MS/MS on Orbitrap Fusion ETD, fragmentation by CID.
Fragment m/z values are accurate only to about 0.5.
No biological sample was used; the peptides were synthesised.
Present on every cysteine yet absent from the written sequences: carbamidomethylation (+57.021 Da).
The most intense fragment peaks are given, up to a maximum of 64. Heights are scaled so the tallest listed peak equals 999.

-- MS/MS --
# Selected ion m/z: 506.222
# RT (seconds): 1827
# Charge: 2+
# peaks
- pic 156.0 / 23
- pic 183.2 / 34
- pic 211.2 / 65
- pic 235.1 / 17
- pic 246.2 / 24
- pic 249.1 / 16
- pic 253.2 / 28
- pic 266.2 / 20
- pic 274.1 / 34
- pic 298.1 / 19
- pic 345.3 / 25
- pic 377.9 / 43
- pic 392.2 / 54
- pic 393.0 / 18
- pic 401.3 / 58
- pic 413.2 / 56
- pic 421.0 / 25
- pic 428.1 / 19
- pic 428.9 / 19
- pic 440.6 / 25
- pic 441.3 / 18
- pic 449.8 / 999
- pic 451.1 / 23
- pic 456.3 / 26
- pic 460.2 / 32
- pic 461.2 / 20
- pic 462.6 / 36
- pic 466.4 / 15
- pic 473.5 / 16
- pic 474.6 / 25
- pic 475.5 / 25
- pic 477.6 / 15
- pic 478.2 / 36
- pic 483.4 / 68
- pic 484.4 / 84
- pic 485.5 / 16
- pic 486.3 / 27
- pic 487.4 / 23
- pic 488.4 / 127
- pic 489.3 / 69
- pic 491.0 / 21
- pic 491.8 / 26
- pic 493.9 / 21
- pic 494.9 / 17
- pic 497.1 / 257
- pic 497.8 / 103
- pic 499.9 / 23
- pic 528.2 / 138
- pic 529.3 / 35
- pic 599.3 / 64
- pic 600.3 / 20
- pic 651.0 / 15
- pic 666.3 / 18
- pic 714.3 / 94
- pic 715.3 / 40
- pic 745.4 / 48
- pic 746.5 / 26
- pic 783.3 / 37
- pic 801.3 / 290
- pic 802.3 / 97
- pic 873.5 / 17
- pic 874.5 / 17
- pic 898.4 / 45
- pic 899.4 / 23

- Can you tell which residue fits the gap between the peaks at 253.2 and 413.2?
  Between the peaks lies a gap of 160.0, matching cysteine (C) with carbamidomethylation, for which the residue mass is 160.0.

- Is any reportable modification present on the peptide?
  No reportable modification.

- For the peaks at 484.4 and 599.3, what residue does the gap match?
  The spacing comes out at 114.9. That corresponds to aspartate (D), residue mass 115.0.

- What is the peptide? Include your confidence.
  1) LPSWDCPH (prob. 0.99)

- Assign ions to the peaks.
  m/z 156.0: y(1)
m/z 183.2: a(2)
m/z 211.2: b(2)
m/z 253.2: y(2)
m/z 401.3: y(6)^2
m/z 413.2: y(3)
m/z 449.8: y(7)^2
m/z 456.3: a(4)
m/z 484.4: b(4)
m/z 485.5: b(4) iso1
m/z 497.1: precursor-H2O^2
m/z 528.2: y(4)
m/z 529.3: y(4) iso1
m/z 599.3: b(5)
m/z 600.3: b(5) iso1
m/z 714.3: y(5)
m/z 715.3: y(5) iso1
m/z 783.3: y(6)-H2O
m/z 801.3: y(6)
m/z 802.3: y(6) iso1
m/z 898.4: y(7)
m/z 899.4: y(7) iso1

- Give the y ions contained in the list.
  y1, y2, y3, y4, y5, y6 and y7.

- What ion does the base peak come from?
  m/z 449.8 is due to y(7)^2, that is, the last 7 residues (PSWDCPH), charge 2+.

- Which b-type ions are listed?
  b2, b4 and b5.